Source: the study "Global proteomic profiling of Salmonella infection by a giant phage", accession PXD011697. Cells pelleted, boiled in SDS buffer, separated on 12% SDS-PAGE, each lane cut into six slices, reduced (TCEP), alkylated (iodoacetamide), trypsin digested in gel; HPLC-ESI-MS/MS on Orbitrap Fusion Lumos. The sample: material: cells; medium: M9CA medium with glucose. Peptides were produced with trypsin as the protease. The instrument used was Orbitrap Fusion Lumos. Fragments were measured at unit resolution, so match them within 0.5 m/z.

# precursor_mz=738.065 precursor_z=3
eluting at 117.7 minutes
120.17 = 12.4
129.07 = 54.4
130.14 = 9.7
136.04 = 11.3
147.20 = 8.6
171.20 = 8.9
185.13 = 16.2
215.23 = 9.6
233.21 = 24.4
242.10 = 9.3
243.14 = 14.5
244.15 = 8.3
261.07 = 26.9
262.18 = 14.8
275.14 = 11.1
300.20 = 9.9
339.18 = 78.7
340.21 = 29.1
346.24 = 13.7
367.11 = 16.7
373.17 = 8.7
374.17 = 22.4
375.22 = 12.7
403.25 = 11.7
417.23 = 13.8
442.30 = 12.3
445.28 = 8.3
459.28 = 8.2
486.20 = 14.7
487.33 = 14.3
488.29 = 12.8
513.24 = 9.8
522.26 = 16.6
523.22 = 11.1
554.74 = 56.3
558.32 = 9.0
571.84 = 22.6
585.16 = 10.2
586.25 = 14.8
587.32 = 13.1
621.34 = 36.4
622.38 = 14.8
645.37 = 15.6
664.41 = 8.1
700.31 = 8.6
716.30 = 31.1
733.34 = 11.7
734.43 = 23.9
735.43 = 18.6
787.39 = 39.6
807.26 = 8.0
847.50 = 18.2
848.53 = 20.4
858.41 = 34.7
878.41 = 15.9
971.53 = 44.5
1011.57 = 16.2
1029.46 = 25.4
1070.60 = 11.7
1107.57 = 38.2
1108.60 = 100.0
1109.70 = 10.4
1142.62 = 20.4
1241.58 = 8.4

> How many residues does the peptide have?
It has 24 residues.

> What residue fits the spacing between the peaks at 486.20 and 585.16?
The residue mass of valine (V) is 99.07, which matches the gap of 98.96.

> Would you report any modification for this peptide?
Negative.

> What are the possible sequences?
1. LGSDIVDSAGNLVLAAADLAAAGK (confidence 0.99)

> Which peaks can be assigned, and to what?
* 129.07 = y1-18
* 971.53 = y11
* 787.39 = y9 or b8
* 621.34 = b13^2
* 858.41 = y10 or b9
* 716.30 = y8
* 1029.46 = b11
* 571.84 = b12^2
* 1142.62 = b12
* 645.37 = y7
* 486.20 = b5
* 417.23 = y5
* 346.24 = y4
* 1070.60 = y12
* 275.14 = y3
* 585.16 = b6
* 513.24 = y6-17
* 171.20 = b2
* 373.17 = b4
* 700.31 = b7
* 147.20 = y1
* 1241.58 = b13

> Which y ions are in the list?
y1, y3, y4, y5, y7, y8, y11 and y12.

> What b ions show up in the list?
b2, b4, b5, b6, b7, b11, b12 and b13.

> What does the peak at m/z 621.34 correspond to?
That's b13^2 at m/z 621.34, in other words the first 13 residues (LGSDIVDSAGNLV), charge 2+.